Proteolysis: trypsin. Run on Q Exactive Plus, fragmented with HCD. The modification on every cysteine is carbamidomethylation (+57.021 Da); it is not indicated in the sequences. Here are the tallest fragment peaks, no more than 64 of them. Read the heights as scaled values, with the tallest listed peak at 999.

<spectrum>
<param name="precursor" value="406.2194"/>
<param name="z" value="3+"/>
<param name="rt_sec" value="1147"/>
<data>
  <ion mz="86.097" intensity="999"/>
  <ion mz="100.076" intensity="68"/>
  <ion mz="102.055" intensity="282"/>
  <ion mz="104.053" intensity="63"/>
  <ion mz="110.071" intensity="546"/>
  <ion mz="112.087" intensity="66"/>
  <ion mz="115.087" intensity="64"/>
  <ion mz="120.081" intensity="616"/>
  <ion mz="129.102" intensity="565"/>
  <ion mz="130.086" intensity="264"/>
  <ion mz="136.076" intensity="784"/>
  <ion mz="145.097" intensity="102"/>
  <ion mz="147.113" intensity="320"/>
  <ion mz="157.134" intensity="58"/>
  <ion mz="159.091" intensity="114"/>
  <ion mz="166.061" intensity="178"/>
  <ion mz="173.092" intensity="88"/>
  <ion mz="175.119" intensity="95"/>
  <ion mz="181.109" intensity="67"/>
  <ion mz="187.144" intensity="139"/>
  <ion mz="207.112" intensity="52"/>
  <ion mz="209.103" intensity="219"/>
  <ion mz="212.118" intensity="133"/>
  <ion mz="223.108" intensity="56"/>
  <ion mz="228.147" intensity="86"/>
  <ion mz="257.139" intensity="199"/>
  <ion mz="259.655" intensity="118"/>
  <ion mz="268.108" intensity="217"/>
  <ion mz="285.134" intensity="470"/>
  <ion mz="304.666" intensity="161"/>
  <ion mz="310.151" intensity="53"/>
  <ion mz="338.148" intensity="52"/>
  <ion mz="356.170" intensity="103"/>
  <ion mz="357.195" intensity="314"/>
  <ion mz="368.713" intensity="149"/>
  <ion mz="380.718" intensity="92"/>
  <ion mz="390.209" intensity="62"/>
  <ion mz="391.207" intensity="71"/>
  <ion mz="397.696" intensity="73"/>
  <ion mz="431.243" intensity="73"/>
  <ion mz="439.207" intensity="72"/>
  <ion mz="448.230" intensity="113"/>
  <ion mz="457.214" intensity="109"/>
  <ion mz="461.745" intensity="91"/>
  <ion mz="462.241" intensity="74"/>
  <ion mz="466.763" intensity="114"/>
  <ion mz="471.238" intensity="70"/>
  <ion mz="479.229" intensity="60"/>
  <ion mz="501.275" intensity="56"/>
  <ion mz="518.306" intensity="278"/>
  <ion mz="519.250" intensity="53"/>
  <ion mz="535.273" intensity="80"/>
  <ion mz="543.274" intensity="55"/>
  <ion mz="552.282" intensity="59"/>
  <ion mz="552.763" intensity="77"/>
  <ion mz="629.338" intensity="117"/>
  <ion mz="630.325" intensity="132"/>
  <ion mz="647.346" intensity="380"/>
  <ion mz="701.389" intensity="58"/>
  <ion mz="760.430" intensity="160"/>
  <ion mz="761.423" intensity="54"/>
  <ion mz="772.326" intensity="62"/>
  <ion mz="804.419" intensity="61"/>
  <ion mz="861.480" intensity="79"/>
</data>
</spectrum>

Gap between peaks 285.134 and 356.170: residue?
Between the peaks lies a gap of 71.036, matching alanine (A), for which the residue mass is 71.037.

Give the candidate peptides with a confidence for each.
FHATIENRTK
P(correct): 99%

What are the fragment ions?
imm. L/I: 86.097
imm. E: 102.055
imm. H: 110.071
imm. R-NH3: 112.087
imm. F: 120.081
y1-H2O+: 129.102
y1-NH3+: 130.086
internal AT-CO: 145.097
y1+: 147.113
internal AT: 173.092
internal HA-CO: 181.109
internal HA: 209.103
a2+: 257.139
y4++: 259.655
b2+: 285.134
internal HAT: 310.151
b3+: 356.170
y9+++: 357.195
y6++: 380.718
y7++: 431.243
b4-H2O+: 439.207
b4+: 457.214
y8++: 466.763
y4-NH3+: 501.275
y4+: 518.306
y5-H2O+: 629.338
y5-NH3+: 630.325
y5+: 647.346
y6+: 760.430
y7+: 861.480